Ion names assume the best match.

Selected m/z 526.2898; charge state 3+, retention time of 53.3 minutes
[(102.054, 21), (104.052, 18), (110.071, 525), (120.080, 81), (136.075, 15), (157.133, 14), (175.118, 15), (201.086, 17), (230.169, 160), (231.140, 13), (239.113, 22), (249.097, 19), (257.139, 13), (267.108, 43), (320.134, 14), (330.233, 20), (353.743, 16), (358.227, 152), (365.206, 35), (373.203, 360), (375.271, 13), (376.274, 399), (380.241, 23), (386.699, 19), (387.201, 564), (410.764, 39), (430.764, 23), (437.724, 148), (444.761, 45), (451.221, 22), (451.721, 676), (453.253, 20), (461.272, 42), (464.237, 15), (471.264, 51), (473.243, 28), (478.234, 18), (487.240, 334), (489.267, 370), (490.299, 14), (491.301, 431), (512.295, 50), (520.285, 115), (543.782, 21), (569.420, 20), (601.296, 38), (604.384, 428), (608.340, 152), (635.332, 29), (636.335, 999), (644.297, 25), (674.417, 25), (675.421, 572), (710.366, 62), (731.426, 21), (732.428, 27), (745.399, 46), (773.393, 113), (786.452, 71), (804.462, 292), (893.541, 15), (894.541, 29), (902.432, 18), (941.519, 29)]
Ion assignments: 376.27 (y1+); 491.30 (y2+); 604.38 (y3+); 675.42 (y4+); 804.46 (y5+); 941.52 (y6+); 471.26 (y6++); 358.23 (b1+); 489.27 (b2+); 636.34 (b3+); 773.39 (b4+); 387.20 (b4++); 902.43 (b5+); 451.72 (b5++); 487.24 (b6++); 543.78 (b7++); 601.30 (b8++); 786.45 (y5-H2O+); 478.23 (b6-H2O++); 330.23 (a1+); 461.27 (a2+); 608.34 (a3+); 745.40 (a4+); 520.29 (prec-H2O+++); 201.09 (EA internal); 239.11 (HE-CO internal); 249.10 (HE-H2O internal); 267.11 (HE internal); 102.05 (immonium E); 104.05 (immonium M); 110.07 (immonium H); 120.08 (immonium F); 230.17 (tag ion)
Best hit: (tmt)-QMFHEALDK(tmt) (99%)
Modified residues: a TMT 6/10/11-plex tag on the N-terminus and a TMT 6/10/11-plex tag on K9
Monoisotopic mass: 1575.8485 Da
Share of listed intensity explained: 85%
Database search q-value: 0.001
From protein: Long-chain-fatty-acid--CoA ligase ACSBG1 (ACSBG1, A0ABI7Z3X1)
Location: 175-183
Specificity: one end was not made by the enzyme
Stretches of unproven order: none

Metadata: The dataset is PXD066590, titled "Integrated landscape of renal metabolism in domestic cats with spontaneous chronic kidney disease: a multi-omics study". Sample species: Felis catus. Sample details: material: kidney cortex. The proteins underwent trypsin digestion. Data were collected on Orbitrap Fusion Lumos.